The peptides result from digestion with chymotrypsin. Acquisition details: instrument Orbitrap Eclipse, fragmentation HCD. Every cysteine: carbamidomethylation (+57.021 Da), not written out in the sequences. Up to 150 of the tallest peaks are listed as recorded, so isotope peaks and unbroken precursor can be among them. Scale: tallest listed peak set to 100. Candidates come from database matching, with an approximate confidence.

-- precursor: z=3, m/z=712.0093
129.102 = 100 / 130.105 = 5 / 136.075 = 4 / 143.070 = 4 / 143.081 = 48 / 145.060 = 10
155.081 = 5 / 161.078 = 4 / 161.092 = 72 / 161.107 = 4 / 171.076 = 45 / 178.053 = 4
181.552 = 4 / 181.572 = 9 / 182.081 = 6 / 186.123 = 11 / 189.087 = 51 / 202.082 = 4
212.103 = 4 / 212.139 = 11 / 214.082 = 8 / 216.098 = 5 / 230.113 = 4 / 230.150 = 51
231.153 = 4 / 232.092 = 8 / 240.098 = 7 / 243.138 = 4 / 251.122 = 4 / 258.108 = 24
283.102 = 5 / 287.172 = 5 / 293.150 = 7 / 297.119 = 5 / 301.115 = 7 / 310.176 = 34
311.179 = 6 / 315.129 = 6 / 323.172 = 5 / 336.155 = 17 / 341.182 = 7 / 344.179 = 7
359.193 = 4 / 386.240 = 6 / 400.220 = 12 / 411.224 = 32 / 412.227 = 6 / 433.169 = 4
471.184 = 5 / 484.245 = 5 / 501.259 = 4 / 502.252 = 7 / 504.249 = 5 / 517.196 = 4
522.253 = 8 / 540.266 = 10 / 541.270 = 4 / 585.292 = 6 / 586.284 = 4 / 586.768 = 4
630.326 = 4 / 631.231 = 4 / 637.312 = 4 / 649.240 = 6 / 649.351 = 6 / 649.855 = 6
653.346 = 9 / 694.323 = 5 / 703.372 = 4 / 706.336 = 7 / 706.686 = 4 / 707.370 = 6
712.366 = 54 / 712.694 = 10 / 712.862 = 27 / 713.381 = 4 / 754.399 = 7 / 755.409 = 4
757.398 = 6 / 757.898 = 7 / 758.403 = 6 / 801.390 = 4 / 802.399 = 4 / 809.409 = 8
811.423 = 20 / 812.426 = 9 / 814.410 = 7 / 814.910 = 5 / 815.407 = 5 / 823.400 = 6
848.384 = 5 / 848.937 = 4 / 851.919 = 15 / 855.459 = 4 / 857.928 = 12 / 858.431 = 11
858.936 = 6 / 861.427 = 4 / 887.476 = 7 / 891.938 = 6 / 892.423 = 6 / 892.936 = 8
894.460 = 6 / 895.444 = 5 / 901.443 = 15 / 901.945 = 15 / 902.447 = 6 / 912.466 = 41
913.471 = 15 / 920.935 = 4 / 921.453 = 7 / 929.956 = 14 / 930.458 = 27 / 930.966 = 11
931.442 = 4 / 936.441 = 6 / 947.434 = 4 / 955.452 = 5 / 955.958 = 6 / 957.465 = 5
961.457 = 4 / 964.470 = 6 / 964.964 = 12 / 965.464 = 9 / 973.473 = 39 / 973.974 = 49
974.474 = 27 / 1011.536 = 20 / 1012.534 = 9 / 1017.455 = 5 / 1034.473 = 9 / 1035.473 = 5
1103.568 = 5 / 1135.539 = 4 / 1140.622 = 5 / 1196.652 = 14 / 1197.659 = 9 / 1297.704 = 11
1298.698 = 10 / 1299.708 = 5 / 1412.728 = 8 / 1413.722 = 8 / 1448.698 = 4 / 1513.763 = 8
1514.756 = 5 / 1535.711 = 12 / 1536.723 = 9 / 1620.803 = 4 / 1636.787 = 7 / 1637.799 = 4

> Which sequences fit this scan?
{"STSGSSNTDTGKVTGTLETKY": "99%"}

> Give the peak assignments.
136.075	Imm-Y
145.060	int SG
161.092	a2
171.076	b2-H2O
182.081	y1
186.123	int GK
189.087	b2
202.082	int SN
212.139	int TK-H2O
214.082	int SGS-H2O
216.098	int NT
230.150	int TK
231.153	int TK isotope
232.092	int SGS
258.108	b3-H2O
287.172	int TGK
293.150	y2-NH3
310.176	y2
311.179	y2 isotope
315.129	b4-H2O
341.182	int ETK-H2O
359.193	int ETK
386.240	int TGKV
411.224	y3
412.227	y3 isotope
522.253	y4-H2O
540.266	y4
541.270	y4 isotope
649.351	y12^2+
649.855	y12^2+ isotope
653.346	y5
706.336	prec-NH3^3+
754.399	y6
755.409	y6 isotope
757.398	y14^2+
757.898	y14^2+ isotope
758.403	y14^2+ 2nd isotope
811.423	y7
812.426	y7 isotope
814.410	y15^2+
814.910	y15^2+ isotope
815.407	y15^2+ 2nd isotope
857.928	y16^2+
858.431	y16^2+ isotope
858.936	y16^2+ 2nd isotope
892.936	y17-NH3^2+
894.460	y8-H2O
895.444	y8-NH3
901.443	y17^2+
901.945	y17^2+ isotope
902.447	y17^2+ 2nd isotope
912.466	y8
913.471	y8 isotope
929.956	y18^2+
930.458	y18^2+ isotope
930.966	y18^2+ 2nd isotope
964.470	y19-H2O^2+
964.964	y19-NH3^2+
965.464	y19-NH3^2+ isotope
973.473	y19^2+
973.974	y19^2+ isotope
974.474	y19^2+ 2nd isotope
1011.536	y9
1012.534	y9 isotope
1196.652	y11
1197.659	y11 isotope
1297.704	y12
1298.698	y12 isotope
1299.708	y12 2nd isotope
1412.728	y13
1413.722	y13 isotope
1513.763	y14
1514.756	y14 isotope

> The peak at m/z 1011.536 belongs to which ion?
m/z: 1011.536 | Ion: y9 | Description: the last 9 residues (VTGTLETKY), charge 1+

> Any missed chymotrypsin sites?
The sequence shows 1: after L17.